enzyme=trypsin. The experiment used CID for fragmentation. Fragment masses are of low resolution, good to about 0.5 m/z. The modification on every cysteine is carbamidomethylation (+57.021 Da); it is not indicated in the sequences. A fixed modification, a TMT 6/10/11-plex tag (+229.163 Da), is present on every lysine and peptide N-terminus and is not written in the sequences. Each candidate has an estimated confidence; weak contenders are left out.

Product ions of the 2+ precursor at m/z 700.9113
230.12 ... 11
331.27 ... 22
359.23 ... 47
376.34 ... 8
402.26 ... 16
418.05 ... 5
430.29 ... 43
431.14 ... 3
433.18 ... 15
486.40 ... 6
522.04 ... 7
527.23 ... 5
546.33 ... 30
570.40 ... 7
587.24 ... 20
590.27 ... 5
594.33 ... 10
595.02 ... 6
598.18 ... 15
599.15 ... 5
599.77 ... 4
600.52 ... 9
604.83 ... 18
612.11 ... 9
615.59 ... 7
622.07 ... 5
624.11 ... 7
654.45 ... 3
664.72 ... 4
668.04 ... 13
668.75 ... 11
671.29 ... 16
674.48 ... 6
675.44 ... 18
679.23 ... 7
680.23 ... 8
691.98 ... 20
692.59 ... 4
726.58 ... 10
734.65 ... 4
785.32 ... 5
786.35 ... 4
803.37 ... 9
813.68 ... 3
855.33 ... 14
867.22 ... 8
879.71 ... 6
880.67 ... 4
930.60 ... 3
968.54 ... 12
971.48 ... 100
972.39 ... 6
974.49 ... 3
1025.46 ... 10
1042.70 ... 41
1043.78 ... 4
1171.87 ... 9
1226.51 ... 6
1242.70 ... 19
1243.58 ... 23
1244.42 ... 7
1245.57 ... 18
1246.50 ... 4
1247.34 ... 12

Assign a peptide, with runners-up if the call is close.
EAPAQELGK - secure

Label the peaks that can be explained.
| m/z | ion |
|---|---|
| 331.27 | a1 |
| 359.23 | b1 |
| 376.34 | y1 |
| 402.26 | a2 or y5++ |
| 430.29 | b2 |
| 431.14 | b2 13C |
| 433.18 | y2 |
| 486.40 | y7++ |
| 522.04 | y8++ |
| 527.23 | b3 |
| 546.33 | y3 |
| 598.18 | b4 |
| 599.15 | b4 13C |
| 675.44 | y4 |
| 691.98 | precursor-H2O++ |
| 726.58 | b5 |
| 785.32 | y5-H2O |
| 803.37 | y5 |
| 855.33 | b6 |
| 968.54 | b7 |
| 971.48 | y7 |
| 972.39 | y7 13C |
| 1025.46 | b8 |
| 1042.70 | y8 |
| 1043.78 | y8 13C |

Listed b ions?
b1, b2, b3, b4, b5, b6, b7 and b8.

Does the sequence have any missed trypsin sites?
Count: 0.

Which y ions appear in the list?
y1, y2, y3, y4, y5, y7 and y8.

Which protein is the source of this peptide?
Intermembrane lipid transfer protein VPS13A (Vps13a, Q5H8C4, Mus musculus), residues 1536 to 1544.